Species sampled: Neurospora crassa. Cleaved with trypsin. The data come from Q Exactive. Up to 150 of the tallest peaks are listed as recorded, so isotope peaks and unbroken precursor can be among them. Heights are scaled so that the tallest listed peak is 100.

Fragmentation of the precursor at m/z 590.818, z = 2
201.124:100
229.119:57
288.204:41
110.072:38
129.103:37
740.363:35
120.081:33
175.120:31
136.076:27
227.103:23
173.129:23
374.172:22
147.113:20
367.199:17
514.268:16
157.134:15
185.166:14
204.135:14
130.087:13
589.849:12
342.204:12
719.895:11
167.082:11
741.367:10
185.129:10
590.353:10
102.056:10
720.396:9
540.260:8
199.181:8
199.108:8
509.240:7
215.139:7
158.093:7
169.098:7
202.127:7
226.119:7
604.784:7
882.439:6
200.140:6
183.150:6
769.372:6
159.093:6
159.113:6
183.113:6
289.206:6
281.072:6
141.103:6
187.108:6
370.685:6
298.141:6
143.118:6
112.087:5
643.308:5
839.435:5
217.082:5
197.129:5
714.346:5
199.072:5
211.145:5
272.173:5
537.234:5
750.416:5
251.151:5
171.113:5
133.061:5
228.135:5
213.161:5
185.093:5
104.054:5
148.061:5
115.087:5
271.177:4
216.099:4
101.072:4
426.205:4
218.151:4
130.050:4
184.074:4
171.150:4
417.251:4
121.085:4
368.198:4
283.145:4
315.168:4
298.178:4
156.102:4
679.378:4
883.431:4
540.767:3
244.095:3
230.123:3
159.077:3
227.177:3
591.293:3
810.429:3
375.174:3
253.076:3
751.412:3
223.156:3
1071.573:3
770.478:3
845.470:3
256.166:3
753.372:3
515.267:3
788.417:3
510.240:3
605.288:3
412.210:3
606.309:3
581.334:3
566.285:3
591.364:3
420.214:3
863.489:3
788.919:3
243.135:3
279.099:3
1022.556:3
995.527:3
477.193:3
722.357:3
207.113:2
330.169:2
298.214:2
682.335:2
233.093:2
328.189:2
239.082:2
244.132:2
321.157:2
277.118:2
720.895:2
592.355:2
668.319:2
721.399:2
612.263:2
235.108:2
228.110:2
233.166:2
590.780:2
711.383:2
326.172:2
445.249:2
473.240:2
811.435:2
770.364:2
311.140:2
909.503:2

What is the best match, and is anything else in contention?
{"DIIVPEFYGK": "99%"}

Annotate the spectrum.
147.113 y1 +K, 204.135 y2 +G, 367.199 y3 +Y, 514.268 y4 +F, 643.308 y5 +E, 740.363 y6 +P, 370.685 y6++, 839.435 y7 +V, 229.119 b2 +DI, 342.204 b3 +I, 129.103 y1-H2O, 130.087 y1-NH3, 187.108 y2-NH3, 722.357 y6-H2O, 201.124 a2, 326.172 int(VPE), 374.172 int(PEF), 473.240 int(VPEF), 537.234 int(PEFY), 102.056 imm(E), 120.081 imm(F), 136.076 imm(Y), 121.085 imm(F) isotope, 202.127 a2 isotope, 230.123 b2 isotope, 375.174 int(PEF) isotope, 515.267 y4 isotope, 741.367 y6 isotope